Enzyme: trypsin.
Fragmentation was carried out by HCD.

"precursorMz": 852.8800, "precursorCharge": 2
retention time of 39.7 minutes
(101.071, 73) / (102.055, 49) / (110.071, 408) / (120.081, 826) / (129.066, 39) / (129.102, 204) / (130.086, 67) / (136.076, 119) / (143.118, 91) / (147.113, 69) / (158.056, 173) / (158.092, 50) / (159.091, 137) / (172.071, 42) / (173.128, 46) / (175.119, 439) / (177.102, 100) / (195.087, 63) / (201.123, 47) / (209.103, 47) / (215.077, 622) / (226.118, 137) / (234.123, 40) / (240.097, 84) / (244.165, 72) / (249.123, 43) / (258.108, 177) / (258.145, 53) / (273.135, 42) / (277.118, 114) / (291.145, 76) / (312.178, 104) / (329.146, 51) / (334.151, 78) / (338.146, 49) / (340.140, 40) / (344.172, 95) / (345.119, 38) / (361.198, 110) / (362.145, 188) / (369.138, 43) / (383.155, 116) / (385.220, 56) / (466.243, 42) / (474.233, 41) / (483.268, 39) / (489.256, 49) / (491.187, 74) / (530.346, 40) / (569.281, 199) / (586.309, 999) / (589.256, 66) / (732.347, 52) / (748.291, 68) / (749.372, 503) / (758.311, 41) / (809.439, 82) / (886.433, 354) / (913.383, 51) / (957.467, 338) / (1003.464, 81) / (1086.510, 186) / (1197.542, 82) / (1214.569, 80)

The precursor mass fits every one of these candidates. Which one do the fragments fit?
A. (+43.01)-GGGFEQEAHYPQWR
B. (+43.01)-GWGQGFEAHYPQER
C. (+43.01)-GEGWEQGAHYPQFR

A fits best. How many b and y ions does each candidate match? 14 for A, 1 for B and 1 for C.

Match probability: 0.99
Marked peaks:
101.07 Imm-Q
102.06 Imm-E
110.07 Imm-H
120.08 Imm-F
136.08 Imm-Y
158.06 b2
158.09 y1-NH3
159.09 Imm-W
175.12 y1
209.10 internal AH
215.08 b3
226.12 internal PQ
240.10 internal EQ-H2O
249.12 internal FE-CO
258.11 internal EQ
277.12 internal FE
329.15 internal QEA
334.15 a4
338.15 internal EAH
344.17 y2-NH3
361.20 y2
362.15 b4
489.26 y3
491.19 b5
569.28 y4-NH3
586.31 y4
732.35 y5-NH3
748.29 b7
749.37 y5
886.43 y6
957.47 y7
1086.51 y8
1197.54 y9-NH3
1214.57 y9